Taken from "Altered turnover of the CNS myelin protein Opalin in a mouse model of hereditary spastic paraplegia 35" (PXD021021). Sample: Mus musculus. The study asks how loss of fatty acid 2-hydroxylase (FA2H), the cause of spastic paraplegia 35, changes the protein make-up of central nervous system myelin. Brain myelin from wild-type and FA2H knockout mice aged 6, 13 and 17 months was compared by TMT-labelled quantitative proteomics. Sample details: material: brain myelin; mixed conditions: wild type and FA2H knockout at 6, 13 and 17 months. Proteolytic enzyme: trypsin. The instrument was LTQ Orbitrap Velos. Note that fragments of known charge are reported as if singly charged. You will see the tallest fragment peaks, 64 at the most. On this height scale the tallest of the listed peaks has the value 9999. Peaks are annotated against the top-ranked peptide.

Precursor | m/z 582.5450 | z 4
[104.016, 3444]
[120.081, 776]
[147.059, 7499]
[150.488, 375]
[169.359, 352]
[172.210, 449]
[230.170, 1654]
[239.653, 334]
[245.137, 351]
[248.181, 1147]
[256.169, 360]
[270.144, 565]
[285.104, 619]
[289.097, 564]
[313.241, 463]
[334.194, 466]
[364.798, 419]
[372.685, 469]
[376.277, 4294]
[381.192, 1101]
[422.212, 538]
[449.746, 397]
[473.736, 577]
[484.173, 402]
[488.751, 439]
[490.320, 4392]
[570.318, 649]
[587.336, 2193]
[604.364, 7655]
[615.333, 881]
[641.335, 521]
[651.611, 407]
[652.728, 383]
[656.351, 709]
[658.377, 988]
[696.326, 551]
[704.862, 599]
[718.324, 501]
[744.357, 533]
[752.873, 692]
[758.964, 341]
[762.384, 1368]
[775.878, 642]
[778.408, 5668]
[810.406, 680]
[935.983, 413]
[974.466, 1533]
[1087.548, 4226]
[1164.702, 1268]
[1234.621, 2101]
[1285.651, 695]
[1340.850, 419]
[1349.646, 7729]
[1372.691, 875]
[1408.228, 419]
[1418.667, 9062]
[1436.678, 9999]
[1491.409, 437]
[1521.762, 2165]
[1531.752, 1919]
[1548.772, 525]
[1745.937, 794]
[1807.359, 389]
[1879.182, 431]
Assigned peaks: 376.277 -> y1 +K(tmt), 490.320 -> y2 +N, 604.364 -> y3 +N, 778.408 -> y4 +C(pam), 974.466 -> b6, 1087.548 -> b7 +L, 1234.621 -> b8 +F, 1349.646 -> b9 +D, 1436.678 -> b10 +S, 587.336 -> y3-NH3, 381.192 -> y4-NH3^2+, 1285.651 -> b9-CH4SO, 1418.667 -> b10-H2O, 1531.752 -> b11-H2O, 289.097 -> internal C(pam)N, 120.081 -> imm F, 230.170 -> intact tag
Likeliest peptide: (tmt)-MHESLM(ox)LFDSIC(pam)NNK(tmt) - leaning / (tmt)-M(ox)HESLMLFDSIC(pam)NNK(tmt) - doubtful
Protein match: Guanine nucleotide-binding protein G(o) subunit alpha (Gnao1, P18872)
Organism: Mus musculus